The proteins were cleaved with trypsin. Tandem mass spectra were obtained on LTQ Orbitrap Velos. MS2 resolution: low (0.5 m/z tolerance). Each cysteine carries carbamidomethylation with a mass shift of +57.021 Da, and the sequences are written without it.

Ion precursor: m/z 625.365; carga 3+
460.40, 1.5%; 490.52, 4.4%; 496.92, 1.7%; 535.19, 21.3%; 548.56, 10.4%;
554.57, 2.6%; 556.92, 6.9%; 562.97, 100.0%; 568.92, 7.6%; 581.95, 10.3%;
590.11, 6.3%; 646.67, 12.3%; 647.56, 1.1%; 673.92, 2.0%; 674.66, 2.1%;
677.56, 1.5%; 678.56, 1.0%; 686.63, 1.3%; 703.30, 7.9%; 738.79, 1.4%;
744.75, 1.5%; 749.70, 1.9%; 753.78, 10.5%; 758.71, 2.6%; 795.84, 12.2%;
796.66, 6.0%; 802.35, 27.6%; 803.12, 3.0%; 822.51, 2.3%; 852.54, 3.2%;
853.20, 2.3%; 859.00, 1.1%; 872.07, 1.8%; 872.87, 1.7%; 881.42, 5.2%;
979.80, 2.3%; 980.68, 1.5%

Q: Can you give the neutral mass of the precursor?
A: Take the m/z, subtract 1.00728, multiply what remains by 3, and you get 1873.073 Da.

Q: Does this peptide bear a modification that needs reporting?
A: No modifications to list.

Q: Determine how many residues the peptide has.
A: 17 residues long.

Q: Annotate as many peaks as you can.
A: y8²⁺ 490.52; y9²⁺ 554.57; y10²⁺ 590.11; y11²⁺ 646.67; y13²⁺ 753.78; y14²⁺ 802.35; y14³⁺ 535.19; y15²⁺ 852.54; y15-H2O³⁺ 562.97

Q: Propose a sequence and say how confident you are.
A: LGTPTLLAKPCYIVISK
Conf.: 99%

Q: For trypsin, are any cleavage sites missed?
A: The peptide contains none.

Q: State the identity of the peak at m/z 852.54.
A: m/z 852.54 is labelled y15²⁺, which refers to the last 15 residues (TPTLLAKPCYIVISK), charge 2+.

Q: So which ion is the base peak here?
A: m/z 562.97 is due to y15-H2O³⁺, that is, the last 15 residues (TPTLLAKPCYIVISK), charge 3+ after loss of water.